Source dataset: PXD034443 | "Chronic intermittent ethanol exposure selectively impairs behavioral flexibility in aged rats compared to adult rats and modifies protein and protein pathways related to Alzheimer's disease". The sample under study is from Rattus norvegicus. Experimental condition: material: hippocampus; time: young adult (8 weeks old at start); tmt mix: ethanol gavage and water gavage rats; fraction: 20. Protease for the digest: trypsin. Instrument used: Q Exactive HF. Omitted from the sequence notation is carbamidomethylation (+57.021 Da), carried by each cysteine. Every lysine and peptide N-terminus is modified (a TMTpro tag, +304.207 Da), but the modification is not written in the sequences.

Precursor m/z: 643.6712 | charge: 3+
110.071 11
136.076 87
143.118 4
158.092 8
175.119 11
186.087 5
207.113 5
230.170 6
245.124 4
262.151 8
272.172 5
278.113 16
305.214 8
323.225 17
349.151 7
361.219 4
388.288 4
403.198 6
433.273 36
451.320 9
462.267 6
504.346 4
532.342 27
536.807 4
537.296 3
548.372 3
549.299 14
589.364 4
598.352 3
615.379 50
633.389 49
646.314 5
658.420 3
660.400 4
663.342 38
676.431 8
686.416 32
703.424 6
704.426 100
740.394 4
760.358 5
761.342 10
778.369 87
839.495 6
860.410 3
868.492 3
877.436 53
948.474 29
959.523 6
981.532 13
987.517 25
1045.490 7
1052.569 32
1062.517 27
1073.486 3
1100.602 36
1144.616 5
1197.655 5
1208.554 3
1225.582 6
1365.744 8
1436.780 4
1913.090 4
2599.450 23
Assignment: QVTAYNAVN(+0.98)NSTVSR
How sure: 99%
Modified residues: deamidation on N9
Molecular formula: C75[13C]7H134N22[15N]2O29
Share of listed intensity explained: 78%
Cleavages seen: 14 of 14
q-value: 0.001
Observed mass: 1927.992 Da
Peak identities: 136.08 Imm-Y, 158.09 y(1)-17, 175.12 y(1), 186.09 internal NA, 245.12 y(2)-17, 262.15 y(2), 278.11 internal YN, 305.21 cleaved tag, 349.15 internal AYN, 361.22 y(3), 433.27 b(1), 462.27 y(4), 504.35 a(2), 532.34 b(2), 549.30 y(5), 615.38 b(3)-18, 633.39 b(3), 646.31 y(6)-17, 663.34 y(6), 676.43 a(4), 686.42 b(4)-18, 704.43 b(4), 760.36 y(7)-18, 761.34 y(7)-17, 778.37 y(7), 860.41 y(8)-17, 877.44 y(8), 948.47 y(9), 981.53 b(6), 1045.49 y(10)-17, 1052.57 b(7), 1062.52 y(10), 1208.55 y(11)-17, 1225.58 y(11)